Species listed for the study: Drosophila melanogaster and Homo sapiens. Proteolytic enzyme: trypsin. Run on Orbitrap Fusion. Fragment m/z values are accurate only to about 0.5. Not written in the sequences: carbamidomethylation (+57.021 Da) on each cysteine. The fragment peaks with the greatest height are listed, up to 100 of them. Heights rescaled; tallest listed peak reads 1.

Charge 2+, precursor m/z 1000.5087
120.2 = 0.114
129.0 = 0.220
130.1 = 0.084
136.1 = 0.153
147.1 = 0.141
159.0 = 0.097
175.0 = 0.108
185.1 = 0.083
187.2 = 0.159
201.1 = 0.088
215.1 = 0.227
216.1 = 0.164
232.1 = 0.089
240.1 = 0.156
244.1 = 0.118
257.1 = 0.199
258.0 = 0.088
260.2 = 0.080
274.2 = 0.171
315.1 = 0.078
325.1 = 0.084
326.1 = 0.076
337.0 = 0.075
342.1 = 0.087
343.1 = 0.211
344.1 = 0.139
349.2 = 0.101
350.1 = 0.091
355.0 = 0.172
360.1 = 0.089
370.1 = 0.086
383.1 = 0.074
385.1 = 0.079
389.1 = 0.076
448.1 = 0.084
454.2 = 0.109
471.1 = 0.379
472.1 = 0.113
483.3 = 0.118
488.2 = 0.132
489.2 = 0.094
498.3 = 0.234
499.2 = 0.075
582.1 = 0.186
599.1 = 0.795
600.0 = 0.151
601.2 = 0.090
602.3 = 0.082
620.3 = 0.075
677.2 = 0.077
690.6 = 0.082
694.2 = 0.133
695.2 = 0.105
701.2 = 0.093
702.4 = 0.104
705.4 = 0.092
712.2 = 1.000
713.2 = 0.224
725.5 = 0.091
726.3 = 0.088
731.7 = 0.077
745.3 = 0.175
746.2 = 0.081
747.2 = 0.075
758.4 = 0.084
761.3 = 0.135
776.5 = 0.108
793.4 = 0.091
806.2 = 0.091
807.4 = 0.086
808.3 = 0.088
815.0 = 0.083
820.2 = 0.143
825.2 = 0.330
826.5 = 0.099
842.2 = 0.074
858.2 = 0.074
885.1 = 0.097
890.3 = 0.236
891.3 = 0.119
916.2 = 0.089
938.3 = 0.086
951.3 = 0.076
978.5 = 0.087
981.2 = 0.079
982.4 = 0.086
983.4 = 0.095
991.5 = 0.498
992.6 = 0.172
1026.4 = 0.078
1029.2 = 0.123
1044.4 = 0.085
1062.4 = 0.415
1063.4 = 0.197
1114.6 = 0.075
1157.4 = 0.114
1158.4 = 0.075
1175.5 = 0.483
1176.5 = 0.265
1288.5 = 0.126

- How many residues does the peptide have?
  A total of 18 residues.

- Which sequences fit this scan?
  [Acetyl]-GDQQQLILATGGYDHTIK [high, 99%]

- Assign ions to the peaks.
  y1 at 147.1, y2 at 260.2, y4 at 498.3, y8 at 890.3, y10 at 1062.4, y11 at 1175.5, y12 at 1288.5, b2 at 215.1, b4 at 471.1, b5 at 599.1, b6 at 712.2, b7 at 825.2, b8 at 938.3, y1-H2O at 129.0, y10-H2O at 1044.4, b3-H2O at 325.1, b5-NH3 at 582.1, b6-H2O at 694.2, b7-NH3 at 808.3, a3 at 315.1, b3 or y3-H2O at 343.1, Y immonium at 136.1, b4+i at 472.1, y4+i at 499.2, b5+i at 600.0, b6+i at 713.2, y8+i at 891.3, y10+i at 1063.4, y11+i at 1176.5

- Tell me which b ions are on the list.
  b2, b4, b5, b6, b7 and b8.

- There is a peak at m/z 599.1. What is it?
  Ion b5 is the peak at m/z 599.1: the first 5 residues (GDQQQ), charge 1+.

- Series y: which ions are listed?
  y1, y2, y4, y8, y10, y11 and y12.

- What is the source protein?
  Protein LST8 homolog (Lst8, Q9W328, Drosophila melanogaster), residues 2 to 19.